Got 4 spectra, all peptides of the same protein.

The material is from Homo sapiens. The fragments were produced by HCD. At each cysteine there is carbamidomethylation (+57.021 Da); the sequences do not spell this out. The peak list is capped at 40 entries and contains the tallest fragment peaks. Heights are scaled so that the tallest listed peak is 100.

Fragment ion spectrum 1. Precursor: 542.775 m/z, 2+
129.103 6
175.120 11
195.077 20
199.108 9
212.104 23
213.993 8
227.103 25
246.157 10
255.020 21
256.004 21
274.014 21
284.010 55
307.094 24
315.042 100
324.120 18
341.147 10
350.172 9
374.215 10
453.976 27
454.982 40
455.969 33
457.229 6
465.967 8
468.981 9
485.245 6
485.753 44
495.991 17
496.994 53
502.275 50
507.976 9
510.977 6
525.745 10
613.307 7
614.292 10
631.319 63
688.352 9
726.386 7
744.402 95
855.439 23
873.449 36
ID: NPELEQQAR
Estimated confidence: confident, 99%
Annotation:
129.103 6 n/a
175.120 11 y1
195.077 20 b2-17
199.108 9 int. PE-28
212.104 23 b2
213.993 8 n/a
227.103 25 int. PE
246.157 10 y2
255.020 21 n/a
256.004 21 n/a
274.014 21 n/a
284.010 55 n/a
307.094 24 n/a
315.042 100 n/a
324.120 18 b3-17
341.147 10 b3
350.172 9 n/a
374.215 10 y3
453.976 27 n/a
454.982 40 n/a
455.969 33 n/a
457.229 6 n/a
465.967 8 n/a
468.981 9 n/a
485.245 6 y4-17
485.753 44 y8^2
495.991 17 n/a
496.994 53 n/a
502.275 50 y4
507.976 9 n/a
510.977 6 n/a
525.745 10 n/a
613.307 7 y5-18
614.292 10 y5-17
631.319 63 y5
688.352 9 n/a
726.386 7 y6-18
744.402 95 y6
855.439 23 y7-18
873.449 36 y7

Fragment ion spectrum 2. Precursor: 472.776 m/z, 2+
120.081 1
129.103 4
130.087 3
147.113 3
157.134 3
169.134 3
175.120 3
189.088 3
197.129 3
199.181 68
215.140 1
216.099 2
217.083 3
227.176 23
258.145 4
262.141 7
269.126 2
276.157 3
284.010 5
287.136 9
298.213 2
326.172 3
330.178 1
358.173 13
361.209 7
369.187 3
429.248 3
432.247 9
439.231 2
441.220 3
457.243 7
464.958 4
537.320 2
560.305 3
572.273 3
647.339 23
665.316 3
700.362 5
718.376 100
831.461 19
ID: LLASQAVDK
Estimated confidence: confident, 99%
Annotation:
120.081 1 n/a
129.103 4 y1-18
130.087 3 y1-17
147.113 3 y1
157.134 3 n/a
169.134 3 n/a
175.120 3 n/a
189.088 3 n/a
197.129 3 n/a
199.181 68 a2
215.140 1 n/a
216.099 2 int. SQ
217.083 3 n/a
227.176 23 b2
258.145 4 n/a
262.141 7 y2
269.126 2 int. ASQ-18
276.157 3 n/a
284.010 5 n/a
287.136 9 int. ASQ
298.213 2 b3
326.172 3 n/a
330.178 1 n/a
358.173 13 int. ASQA
361.209 7 y3
369.187 3 n/a
429.248 3 n/a
432.247 9 y4
439.231 2 n/a
441.220 3 n/a
457.243 7 n/a
464.958 4 n/a
537.320 2 n/a
560.305 3 y5
572.273 3 n/a
647.339 23 y6
665.316 3 n/a
700.362 5 y7-18
718.376 100 y7
831.461 19 y8

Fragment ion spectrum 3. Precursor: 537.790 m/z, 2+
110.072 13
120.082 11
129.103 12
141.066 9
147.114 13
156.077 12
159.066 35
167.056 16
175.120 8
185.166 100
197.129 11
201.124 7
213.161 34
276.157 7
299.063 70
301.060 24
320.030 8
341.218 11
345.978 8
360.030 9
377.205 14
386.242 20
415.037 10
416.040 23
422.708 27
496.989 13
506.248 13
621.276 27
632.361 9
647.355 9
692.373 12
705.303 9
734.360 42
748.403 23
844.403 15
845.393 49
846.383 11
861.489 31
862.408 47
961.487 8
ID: LVQLDETEK
Estimated confidence: confident, 99%
Annotation:
110.072 13 n/a
120.082 11 n/a
129.103 12 y1-18
141.066 9 n/a
147.114 13 y1
156.077 12 n/a
159.066 35 n/a
167.056 16 n/a
175.120 8 n/a
185.166 100 a2
197.129 11 n/a
201.124 7 n/a
213.161 34 b2
276.157 7 y2
299.063 70 n/a
301.060 24 n/a
320.030 8 n/a
341.218 11 b3
345.978 8 n/a
360.030 9 n/a
377.205 14 y3
386.242 20 n/a
415.037 10 n/a
416.040 23 n/a
422.708 27 y7-18^2
496.989 13 n/a
506.248 13 y4
621.276 27 y5
632.361 9 n/a
647.355 9 n/a
692.373 12 n/a
705.303 9 n/a
734.360 42 y6
748.403 23 n/a
844.403 15 y7-18
845.393 49 y7-17
846.383 11 n/a
861.489 31 n/a
862.408 47 n/a
961.487 8 y8

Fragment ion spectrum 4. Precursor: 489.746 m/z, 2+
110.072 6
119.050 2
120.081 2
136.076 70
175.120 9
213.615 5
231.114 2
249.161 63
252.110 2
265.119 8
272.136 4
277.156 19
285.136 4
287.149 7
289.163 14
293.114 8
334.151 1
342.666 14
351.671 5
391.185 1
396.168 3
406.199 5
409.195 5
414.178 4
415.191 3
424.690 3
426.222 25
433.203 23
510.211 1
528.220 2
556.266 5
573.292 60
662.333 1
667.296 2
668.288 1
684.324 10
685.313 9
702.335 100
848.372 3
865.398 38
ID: LYEFHNR
Estimated confidence: confident, 99%
Annotation:
110.072 6 Imm-H
119.050 2 n/a
120.081 2 Imm-F
136.076 70 Imm-Y
175.120 9 y1
213.615 5 n/a
231.114 2 n/a
249.161 63 a2
252.110 2 int. HN
265.119 8 int. YE-28
272.136 4 y2-17
277.156 19 b2
285.136 4 int. FH
287.149 7 y4^2
289.163 14 y2
293.114 8 int. YE
334.151 1 n/a
342.666 14 y5-18^2
351.671 5 y5^2
391.185 1 n/a
396.168 3 int. EFH-18
406.199 5 b3
409.195 5 y3-17
414.178 4 int. EFH
415.191 3 n/a
424.690 3 y6-17^2
426.222 25 y3
433.203 23 y6^2
510.211 1 n/a
528.220 2 int. EFHN
556.266 5 y4-17
573.292 60 y4
662.333 1 n/a
667.296 2 n/a
668.288 1 n/a
684.324 10 y5-18
685.313 9 y5-17
702.335 100 y5
848.372 3 y6-17
865.398 38 y6

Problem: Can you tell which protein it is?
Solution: Probable guanine nucleotide exchange factor MCF2L2 (MCF2L2, Q86YR7).

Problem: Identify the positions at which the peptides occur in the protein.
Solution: LVQLDETEK (295-303), LLASQAVDK (446-454), NPELEQQAR (605-613), LYEFHNR (676-682).

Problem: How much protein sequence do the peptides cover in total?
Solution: 34 of its 1114 residues (3%).